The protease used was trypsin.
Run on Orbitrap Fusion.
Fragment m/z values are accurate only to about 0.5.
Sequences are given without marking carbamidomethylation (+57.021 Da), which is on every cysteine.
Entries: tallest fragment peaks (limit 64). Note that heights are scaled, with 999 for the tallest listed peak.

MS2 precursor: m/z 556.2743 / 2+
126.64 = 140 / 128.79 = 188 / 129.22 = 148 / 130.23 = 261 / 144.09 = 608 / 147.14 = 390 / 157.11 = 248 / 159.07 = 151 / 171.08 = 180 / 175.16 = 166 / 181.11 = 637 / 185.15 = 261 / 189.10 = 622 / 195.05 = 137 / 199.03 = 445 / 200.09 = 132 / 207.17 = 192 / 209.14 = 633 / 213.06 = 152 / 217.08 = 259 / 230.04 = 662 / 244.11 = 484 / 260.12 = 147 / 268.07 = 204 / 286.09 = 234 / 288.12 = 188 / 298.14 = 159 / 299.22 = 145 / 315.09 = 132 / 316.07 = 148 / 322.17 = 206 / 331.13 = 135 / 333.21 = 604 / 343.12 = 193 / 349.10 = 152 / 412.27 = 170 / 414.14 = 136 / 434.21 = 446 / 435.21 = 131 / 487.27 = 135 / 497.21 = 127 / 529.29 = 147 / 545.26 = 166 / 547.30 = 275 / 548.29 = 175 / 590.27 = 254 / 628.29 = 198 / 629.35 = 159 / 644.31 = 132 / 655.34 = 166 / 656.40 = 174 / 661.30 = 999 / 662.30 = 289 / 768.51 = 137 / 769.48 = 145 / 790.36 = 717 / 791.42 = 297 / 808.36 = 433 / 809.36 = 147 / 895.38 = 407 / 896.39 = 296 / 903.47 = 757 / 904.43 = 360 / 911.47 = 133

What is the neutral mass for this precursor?
1110.534 Da, i.e. (m/z − 1.00728) × 2.

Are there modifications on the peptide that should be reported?
No.

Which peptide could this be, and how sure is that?
DTSFNLTWK
Reliability: high
Competing matches: none

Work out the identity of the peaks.
661.30  y5
189.10  a2
333.21  y2
434.21  y3
199.03  b2-H2O
808.36  y6
895.38  y7
147.14  y1
896.39  y7 M+1
662.30  y5 M+1
547.30  y4
217.08  b2
286.09  b3-H2O
159.07  W immonium
529.29  y4-H2O
809.36  y6 M+1
331.13  y5^2
644.31  y5-NH3
435.21  y3 M+1

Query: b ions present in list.
b2.